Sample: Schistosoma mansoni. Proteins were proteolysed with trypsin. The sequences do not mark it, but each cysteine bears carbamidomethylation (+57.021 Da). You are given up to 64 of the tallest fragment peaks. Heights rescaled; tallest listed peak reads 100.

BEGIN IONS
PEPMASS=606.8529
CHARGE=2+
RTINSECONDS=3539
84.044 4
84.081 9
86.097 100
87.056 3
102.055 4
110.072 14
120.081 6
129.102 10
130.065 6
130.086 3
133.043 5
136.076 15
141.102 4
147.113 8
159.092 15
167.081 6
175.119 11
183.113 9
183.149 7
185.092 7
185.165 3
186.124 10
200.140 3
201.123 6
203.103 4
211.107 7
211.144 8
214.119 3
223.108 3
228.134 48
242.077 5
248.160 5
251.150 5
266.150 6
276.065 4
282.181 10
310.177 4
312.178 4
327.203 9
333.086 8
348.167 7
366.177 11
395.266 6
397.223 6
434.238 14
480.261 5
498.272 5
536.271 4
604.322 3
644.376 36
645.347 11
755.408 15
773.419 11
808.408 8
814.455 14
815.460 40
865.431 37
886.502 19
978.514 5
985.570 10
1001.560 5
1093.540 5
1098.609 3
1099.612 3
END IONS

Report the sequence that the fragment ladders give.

Precursor m/z 606.8529, charge 2+, neutral mass 1211.691 Da.

The y ions, taken from the C-terminus, build up from water plus a proton (19.018):
y1 147.113: +128.095 = K
y2 248.160: +101.047 = T
y3 434.238: +186.078 = W
y5 644.376: +210.138 = tentatively L/I + P, order unknown
y6 773.419: +129.043 = E
y7 886.502: +113.083 = L/I
y8 985.570: +99.068 = V
y9 1099.612: +114.042 = N
Whole peptide (MH+) minus the last y ion: 113.09 = L/I

b ladder as read from the N-terminus, with a proton (1.007) as the base:
b2 228.134: +227.127 = tentatively A + R, or L/I + N, or Q + V, order unknown
b3 327.203: +99.069 = V

What the steps support is LNVLE(210.138 Da)WTK; they leave the rest open. Leu and Ile weigh the same, so both are written L.

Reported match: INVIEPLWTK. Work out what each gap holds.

210.138 = PL (calculated 210.137)
Calculated mass 1211.691 Da; observed 1211.691 Da.

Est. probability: 99%
Peak assignments: 147.113 y(1), 248.160 y(2), 434.238 y(3), 644.376 y(5), 773.419 y(6), 886.502 y(7), 985.570 y(8), 1099.612 y(9), 228.134 b(2), 327.203 b(3), 129.102 y(1)-H2O, 130.086 y(1)-NH3, 755.408 y(6)-H2O, 211.107 b(2)-NH3, 310.177 b(3)-NH3, 200.140 a(2), 183.149 int. PL-CO, 186.124 int. NV-CO, 211.144 int. PL, 214.119 int. NV, 397.223 int. PLW, 498.272 int. PLWT, 84.044 imm(E-H2O), 84.081 imm(K-NH3), 86.097 imm(L/I), 87.056 imm(N), 102.055 imm(E), 159.092 imm(W)